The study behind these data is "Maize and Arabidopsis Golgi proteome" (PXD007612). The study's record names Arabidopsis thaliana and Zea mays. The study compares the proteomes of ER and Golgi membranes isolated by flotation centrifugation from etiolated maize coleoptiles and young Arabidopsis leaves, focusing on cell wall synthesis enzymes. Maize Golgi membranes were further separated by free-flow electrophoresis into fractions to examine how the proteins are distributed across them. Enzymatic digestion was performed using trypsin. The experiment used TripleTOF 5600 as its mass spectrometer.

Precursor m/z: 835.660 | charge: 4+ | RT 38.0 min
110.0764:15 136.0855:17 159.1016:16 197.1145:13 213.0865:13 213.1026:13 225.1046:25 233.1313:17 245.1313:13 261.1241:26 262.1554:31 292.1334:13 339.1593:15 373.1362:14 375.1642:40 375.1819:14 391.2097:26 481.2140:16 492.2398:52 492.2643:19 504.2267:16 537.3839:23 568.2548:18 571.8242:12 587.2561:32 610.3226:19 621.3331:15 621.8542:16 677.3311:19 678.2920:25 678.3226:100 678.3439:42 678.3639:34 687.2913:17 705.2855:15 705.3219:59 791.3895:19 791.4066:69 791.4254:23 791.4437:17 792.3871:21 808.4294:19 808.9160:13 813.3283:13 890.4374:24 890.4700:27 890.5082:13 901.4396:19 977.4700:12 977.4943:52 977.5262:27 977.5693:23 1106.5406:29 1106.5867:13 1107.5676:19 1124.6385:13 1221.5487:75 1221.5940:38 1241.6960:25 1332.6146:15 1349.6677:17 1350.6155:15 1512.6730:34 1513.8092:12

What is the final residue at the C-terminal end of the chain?
Arginine (R).

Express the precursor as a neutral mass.
3338.611 Da, obtained as 4 × (m/z − 1.00728).

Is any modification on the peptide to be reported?
Negative.

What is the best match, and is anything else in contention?
HSTGQGHPVKLVPYNPDYQDESVLWTESR (prob. 0.99)

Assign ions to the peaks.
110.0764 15 a1
136.0855 17 ?
159.1016 16 ?
197.1145 13 ?
213.0865 13 internal-PD
213.1026 13 ?
225.1046 25 b2
233.1313 17 internal-PY-CO
245.1313 13 y2-NH3
261.1241 26 internal-PY
262.1554 31 y2
292.1334 13 internal-YQ
339.1593 15 ?
373.1362 14 internal-QDE
375.1642 40 ?
375.1819 14 ?
391.2097 26 y3
481.2140 16 ?
492.2398 52 y4
492.2643 19 ?
504.2267 16 ?
537.3839 23 internal-PVKLV
568.2548 18 b6
571.8242 12 b11 2+
587.2561 32 internal-PYNPD
610.3226 19 ?
621.3331 15 b12 2+
621.8542 16 ?
677.3311 19 ?
678.2920 25 ?
678.3226 100 y5
678.3439 42 ?
678.3639 34 ?
687.2913 17 b7-H2O
705.2855 15 ?
705.3219 59 b7
791.3895 19 ?
791.4066 69 y6
791.4254 23 ?
791.4437 17 ?
792.3871 21 ?
808.4294 19 b15 2+
808.9160 13 ?
813.3283 13 ?
890.4374 24 ?
890.4700 27 y7
890.5082 13 ?
901.4396 19 b9
977.4700 12 ?
977.4943 52 y8
977.5262 27 ?
977.5693 23 ?
1106.5406 29 y9
1106.5867 13 ?
1107.5676 19 ?
1124.6385 13 b11-H2O
1221.5487 75 ?
1221.5940 38 y10
1241.6960 25 b12
1332.6146 15 y11-NH3
1349.6677 17 y11
1350.6155 15 ?
1512.6730 34 y12
1513.8092 12 ?

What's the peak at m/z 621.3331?
It is b12 2+ at m/z 621.3331: the first 12 residues (HSTGQGHPVKLV), charge 2+.

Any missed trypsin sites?
Uncut after K10; total 1.

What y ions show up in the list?
y2, y3, y4, y5, y6, y7, y8, y9, y10, y11 and y12.

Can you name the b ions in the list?
b2, b6, b7, b9, b11, b12 and b15.